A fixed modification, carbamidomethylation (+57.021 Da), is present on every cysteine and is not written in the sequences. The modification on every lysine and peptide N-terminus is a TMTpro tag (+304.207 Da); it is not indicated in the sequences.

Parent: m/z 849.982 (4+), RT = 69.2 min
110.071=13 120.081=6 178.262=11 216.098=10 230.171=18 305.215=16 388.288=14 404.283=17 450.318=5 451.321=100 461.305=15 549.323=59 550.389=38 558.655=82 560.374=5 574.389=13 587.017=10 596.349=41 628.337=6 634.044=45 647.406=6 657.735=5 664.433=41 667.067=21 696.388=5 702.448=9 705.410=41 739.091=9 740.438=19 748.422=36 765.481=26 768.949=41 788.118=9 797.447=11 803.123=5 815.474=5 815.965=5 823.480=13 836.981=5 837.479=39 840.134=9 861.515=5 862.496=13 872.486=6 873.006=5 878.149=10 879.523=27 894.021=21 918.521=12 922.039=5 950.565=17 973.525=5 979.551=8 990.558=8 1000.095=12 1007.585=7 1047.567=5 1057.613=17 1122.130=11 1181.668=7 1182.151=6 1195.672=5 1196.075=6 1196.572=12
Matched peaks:
451.321	y1
558.655	b10^3
634.044	b12^3
596.349	b11^3
705.410	b14^3
768.949	b9^2
664.433	y3
837.479	b10^2
550.389	y2
748.422	b15^3
879.523	y5
765.481	y4
894.021	b11^2
667.067	b13^3
740.438	b8^2
1057.613	b14^2
950.565	b12^2
404.283	b1
305.215	tag ion
461.305	b2
110.071	Imm-H
574.389	b3
1000.095	b13^2
918.521	b6
797.447	b16^3
1122.130	b15^2
878.149	b18^3
216.098	internal NT
840.134	b17^3
702.448	b4
990.558	y6-NH3
1007.585	y6
120.081	Imm-F
647.406	y3-NH3
1047.567	b7
861.515	y5-H2O
1195.672	b16^2
Rank 1: VGIQTDEKGHILVDEFQNTNVK
Reliability: near certain, 99%
PTMs: only the fixed ones | Monoisotopic mass: 3395.8871 Da | Protein match: Glutathione reductase, mitochondrial (Gsr, P47791) | Protein's organism: Mus musculus | Observed mass: 3395.899 Da

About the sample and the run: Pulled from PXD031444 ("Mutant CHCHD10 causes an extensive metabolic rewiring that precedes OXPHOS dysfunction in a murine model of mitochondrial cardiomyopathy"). Taxon: Mus musculus. Conditions of this sample: material: heart. Proteolytic enzyme: trypsin. Peptides were fragmented with HCD and the spectra were recorded on Orbitrap Fusion Lumos.